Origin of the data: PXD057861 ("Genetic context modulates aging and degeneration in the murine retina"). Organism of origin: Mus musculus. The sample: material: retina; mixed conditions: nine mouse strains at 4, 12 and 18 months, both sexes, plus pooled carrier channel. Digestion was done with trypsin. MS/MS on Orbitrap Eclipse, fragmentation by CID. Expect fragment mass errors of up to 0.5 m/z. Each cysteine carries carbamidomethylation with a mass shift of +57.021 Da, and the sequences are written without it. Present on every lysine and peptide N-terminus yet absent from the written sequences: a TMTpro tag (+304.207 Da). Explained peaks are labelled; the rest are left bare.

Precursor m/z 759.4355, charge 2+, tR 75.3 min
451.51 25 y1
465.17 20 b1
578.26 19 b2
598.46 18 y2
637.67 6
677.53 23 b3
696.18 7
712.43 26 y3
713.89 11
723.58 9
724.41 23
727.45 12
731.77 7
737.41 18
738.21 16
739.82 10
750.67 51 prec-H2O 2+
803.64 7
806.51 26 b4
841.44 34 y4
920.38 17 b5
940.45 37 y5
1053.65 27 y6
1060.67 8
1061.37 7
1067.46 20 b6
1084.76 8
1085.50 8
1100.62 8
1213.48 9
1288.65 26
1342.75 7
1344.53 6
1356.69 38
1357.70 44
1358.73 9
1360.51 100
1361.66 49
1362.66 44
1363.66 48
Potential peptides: {"CIVENFK": "99%"}
Formula: C56[13C]14H114N12[15N]4O18S
Calculated monoisotopic mass: 1516.8569 Da
Error: -0.3 ppm
Matched intensity: 39%
Cleavages seen: 6 of 6
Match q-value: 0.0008
Taxon: Mus musculus
Order taken from the database: none